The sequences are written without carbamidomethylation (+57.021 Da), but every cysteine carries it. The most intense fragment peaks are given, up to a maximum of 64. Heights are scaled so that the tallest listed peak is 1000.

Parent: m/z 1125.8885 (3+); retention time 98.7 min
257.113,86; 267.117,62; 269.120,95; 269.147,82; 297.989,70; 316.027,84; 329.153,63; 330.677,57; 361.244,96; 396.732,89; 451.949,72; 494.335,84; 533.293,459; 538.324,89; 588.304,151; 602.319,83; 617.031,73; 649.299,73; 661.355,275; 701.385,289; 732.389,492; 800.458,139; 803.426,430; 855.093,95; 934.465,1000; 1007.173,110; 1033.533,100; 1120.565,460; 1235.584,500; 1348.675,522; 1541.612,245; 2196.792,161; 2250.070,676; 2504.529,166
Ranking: {"VDYPLIVAGTNDTNLFYMIDSVMAAQGDTLK": 0.90}
PTMs: none | Elemental formula: C150H235N35O49S2 | Bond coverage: 13 of 30 | Observed mass: 3374.644 Da
Fragment assignments: 361.244 y3, 533.293 y5, 661.355 y6, 732.389 y7, 803.426 y8, 934.465 y9, 1033.533 y10, 1120.565 y11, 1235.584 y12, 1348.675 y13, 588.304 b5, 701.385 b6, 800.458 b7, 494.335 internal PLIVA

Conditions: Experimental condition: organism: Treponema phagedenis; material: cell pellet. The enzyme used for digestion was trypsin. These spectra were measured on Q Exactive.